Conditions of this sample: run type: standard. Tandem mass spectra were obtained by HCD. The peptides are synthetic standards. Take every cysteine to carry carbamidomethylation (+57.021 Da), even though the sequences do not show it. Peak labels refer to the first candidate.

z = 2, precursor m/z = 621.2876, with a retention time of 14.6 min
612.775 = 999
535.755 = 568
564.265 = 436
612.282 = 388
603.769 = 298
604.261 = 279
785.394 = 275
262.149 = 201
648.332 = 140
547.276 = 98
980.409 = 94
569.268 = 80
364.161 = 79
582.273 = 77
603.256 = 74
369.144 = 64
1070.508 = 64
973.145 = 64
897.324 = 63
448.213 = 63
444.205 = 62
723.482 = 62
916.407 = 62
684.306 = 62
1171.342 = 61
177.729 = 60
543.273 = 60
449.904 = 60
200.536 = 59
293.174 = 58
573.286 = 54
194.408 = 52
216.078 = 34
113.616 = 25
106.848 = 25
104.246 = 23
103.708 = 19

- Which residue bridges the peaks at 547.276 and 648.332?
  That is a gap of 101.056, so it matches threonine (T) (residue mass 101.048).

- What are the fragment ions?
  612.775 is prec-17^2, 535.755 is y10^2, 564.265 is y11^2, 612.282 is prec-18^2, 785.394 is y7, 262.149 is y2, 648.332 is y6, 547.276 is y5, 980.409 is b10, 1070.508 is y10, 448.213 is y4

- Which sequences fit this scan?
  1. NGPGMHTVGESR, 99%

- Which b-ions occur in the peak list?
  b10.

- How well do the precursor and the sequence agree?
  The expected m/z is 621.2882, making the error -1.0 ppm.

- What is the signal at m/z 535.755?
  m/z 535.755 is assigned as y10^2, that is, the last 10 residues (PGMHTVGESR), charge 2+.